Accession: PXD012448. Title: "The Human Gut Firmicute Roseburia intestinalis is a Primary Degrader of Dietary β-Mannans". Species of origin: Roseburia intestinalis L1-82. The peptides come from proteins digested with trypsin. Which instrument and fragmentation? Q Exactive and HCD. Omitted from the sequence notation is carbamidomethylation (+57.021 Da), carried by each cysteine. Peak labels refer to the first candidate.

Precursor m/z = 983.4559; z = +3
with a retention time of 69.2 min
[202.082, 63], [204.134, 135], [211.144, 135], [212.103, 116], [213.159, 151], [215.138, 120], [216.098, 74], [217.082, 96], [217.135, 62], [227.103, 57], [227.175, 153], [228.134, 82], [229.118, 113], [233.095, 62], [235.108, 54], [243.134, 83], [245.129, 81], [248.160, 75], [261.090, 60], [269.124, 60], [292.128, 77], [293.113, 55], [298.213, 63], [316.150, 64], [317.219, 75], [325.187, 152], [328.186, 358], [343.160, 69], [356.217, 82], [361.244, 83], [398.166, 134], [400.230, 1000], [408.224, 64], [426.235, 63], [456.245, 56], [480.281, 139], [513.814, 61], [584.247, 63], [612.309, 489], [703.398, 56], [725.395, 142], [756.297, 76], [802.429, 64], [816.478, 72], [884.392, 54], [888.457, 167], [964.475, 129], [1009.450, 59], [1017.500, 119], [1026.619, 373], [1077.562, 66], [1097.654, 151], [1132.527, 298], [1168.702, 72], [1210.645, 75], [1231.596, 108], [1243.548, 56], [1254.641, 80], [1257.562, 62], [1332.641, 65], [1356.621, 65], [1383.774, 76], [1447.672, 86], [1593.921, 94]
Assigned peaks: {"400.230": "y3", "612.309": "y5", "1132.527": "y9", "888.457": "y7", "725.395": "y6", "398.166": "b4", "1017.500": "y8", "212.103": "b2", "1231.596": "y10", "1447.672": "y12", "756.297": "b7", "1332.641": "y11", "316.150": "int(DTV)", "584.247": "b5", "1257.562": "b11", "269.124": "b3", "884.392": "b8"}
Ranking:
- PNGEWGDKIMELMDTVDEYIPDPQR	99%
Theoretical neutral mass: 2947.3368 Da; Error: +3.1 ppm; Matched intensity: 41%; Bonds covered: 16 of 24; Source protein: Elongation factor Tu (tuf, C7GG86); Residues: 181-205; Species: Roseburia intestinalis; Neutral mass: 2947.346 Da; Residues the ladder does not order: P1-N2, G6-D7, I9-E11, L12-M13, P21-D22, P23-R25